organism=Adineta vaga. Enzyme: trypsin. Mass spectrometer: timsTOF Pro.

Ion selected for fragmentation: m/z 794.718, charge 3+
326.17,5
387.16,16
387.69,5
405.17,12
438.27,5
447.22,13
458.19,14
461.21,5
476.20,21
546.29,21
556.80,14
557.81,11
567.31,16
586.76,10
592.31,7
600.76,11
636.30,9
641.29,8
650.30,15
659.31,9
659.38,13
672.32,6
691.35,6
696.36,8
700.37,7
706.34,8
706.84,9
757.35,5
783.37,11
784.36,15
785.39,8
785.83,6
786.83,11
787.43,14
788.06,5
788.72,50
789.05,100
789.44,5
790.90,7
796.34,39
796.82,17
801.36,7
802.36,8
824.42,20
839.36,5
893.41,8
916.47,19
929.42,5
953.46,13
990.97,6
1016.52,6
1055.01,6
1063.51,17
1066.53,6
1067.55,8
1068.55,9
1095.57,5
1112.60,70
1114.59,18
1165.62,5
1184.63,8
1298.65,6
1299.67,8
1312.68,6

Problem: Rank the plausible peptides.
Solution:
1) QQFFNHHMFVLEQEEYKK 99%

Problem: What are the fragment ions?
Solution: 387.16: b3-NH3 | 438.27: y3 | 461.21: b7-H2O^2 | 567.31: y4 | 600.76: b9-NH3^2 | 650.30: b10-NH3^2 | 696.36: y5 | 706.34: b11-H2O^2 | 706.84: b11-NH3^2 | 784.36: b6-H2O | 788.72: precursor-H2O^3 | 789.05: precursor-NH3^3 | 790.90: y12^2 | 802.36: b6 | 824.42: y6 | 953.46: y7 | 1055.01: y16-NH3^2 | 1063.51: y16^2 | 1066.53: y8 | 1165.62: y9 | 1312.68: y10

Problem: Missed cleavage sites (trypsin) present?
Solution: 1 missed: after K17.

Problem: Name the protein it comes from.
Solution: Myosin heavy chain (EDS130_LOCUS17796, A0A814KYG7, Adineta ricciae), residues 493 to 510 (not unique: other genes encoding it, 52).

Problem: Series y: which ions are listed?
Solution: y3, y4, y5, y6, y7, y8, y9, y10, y12 and y16.